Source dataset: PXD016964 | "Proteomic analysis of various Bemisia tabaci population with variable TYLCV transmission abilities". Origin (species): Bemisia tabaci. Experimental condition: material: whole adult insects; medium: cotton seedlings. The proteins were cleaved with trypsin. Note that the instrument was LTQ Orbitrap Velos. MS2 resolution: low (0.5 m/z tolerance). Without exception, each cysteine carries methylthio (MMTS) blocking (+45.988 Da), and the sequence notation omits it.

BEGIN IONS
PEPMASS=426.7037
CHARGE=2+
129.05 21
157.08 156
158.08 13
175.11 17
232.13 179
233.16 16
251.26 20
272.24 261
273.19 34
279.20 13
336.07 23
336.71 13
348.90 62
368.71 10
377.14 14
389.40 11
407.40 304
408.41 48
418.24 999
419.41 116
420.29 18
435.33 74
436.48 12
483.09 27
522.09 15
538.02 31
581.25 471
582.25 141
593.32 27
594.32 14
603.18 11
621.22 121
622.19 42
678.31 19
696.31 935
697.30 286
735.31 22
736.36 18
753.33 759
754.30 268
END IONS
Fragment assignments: 129.05 [a2] | 157.08 [b2] | 175.11 [y1] | 232.13 [y2] | 272.24 [b3] | 348.90 [y5 2+] | 418.24 [y3] | 419.41 [y3 13C] | 435.33 [b4] | 436.48 [b4 13C] | 581.25 [y4] | 582.25 [y4 13C] | 593.32 [a5] | 621.22 [b5] | 622.19 [b5 13C] | 696.31 [y5] | 697.30 [y5 13C] | 735.31 [y6-H2O] | 753.33 [y6] | 754.30 [y6 13C]
Matches:
* VGDYWGR [almost certain]
Modifications: none | Theoretical neutral mass: 851.3926 Da | Bonds covered: 6 of 6 | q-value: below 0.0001 | From protein: Myosin tail domain-containing protein (BEMITA_LOCUS10627, A0A9P0ADE7) | Taxon: Bemisia tabaci | Neutral mass: 851.393 Da | Stretches of unproven order: none